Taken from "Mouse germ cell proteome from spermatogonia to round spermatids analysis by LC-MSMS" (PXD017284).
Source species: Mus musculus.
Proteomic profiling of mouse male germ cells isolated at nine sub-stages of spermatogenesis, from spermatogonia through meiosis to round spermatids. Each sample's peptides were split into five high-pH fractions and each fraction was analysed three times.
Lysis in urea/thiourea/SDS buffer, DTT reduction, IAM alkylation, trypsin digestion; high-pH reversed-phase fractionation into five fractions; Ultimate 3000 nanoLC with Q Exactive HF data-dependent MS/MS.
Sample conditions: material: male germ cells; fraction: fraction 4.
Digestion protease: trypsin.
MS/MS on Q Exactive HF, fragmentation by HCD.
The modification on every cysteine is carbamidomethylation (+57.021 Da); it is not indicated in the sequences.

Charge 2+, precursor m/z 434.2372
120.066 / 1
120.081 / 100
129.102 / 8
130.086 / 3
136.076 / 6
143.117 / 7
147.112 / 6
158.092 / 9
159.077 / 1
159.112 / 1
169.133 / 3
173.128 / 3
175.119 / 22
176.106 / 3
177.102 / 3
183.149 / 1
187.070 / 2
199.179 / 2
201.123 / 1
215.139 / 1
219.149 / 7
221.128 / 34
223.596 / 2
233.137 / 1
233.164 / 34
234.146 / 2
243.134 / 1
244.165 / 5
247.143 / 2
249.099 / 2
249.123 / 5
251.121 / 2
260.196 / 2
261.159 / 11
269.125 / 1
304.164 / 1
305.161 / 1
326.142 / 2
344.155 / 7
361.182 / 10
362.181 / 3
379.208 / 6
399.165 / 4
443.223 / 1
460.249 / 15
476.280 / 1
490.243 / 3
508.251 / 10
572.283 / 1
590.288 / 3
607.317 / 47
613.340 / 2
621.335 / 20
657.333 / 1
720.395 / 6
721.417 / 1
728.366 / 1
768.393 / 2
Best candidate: FLFVGER (prob. 99%)
Modified residues: none
Error: -6.0 ppm
From protein: Kinetochore-associated protein 1 (Kntc1, Q8C3Y4)
Protein positions: 98-104
Organism: Mus musculus
Peaks accounted for: 175.119 [y1], 304.164 [y2], 361.182 [y3], 460.249 [y4], 607.317 [y5], 720.395 [y6], 261.159 [b2], 158.092 [y1-NH3], 344.155 [y3-NH3], 443.223 [y4-NH3], 590.288 [y5-NH3], 233.164 [a2], 159.077 [int GE-CO], 187.070 [int GE], 219.149 [int FV-CO], 247.143 [int FV], 120.081 [Imm-F]